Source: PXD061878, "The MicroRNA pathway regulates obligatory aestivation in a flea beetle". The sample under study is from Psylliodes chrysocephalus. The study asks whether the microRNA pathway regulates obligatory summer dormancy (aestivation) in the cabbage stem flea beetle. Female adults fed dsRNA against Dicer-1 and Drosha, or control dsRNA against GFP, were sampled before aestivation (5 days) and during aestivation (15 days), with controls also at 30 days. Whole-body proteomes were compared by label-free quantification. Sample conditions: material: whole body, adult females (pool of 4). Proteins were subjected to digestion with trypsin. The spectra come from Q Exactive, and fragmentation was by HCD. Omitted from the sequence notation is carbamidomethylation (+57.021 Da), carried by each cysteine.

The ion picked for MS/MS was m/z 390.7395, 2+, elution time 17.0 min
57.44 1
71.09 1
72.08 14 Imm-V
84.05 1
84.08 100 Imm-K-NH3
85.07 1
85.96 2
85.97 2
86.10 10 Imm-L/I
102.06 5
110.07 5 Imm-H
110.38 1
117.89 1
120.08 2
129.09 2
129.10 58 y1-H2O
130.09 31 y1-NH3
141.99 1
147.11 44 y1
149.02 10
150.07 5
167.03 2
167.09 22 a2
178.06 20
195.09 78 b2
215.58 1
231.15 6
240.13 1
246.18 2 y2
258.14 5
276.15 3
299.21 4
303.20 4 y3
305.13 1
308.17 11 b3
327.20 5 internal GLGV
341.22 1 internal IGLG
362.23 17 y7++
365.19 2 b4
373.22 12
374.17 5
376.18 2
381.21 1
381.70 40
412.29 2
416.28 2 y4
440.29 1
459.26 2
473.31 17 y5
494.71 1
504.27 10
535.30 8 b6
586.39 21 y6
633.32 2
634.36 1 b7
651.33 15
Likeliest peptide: GHIGLGVK
Match probability: 99%
Next best: none found
Mods: none
Formula: C35H61N11O9
Explained intensity: 72%
Cleavages seen: 7 of 7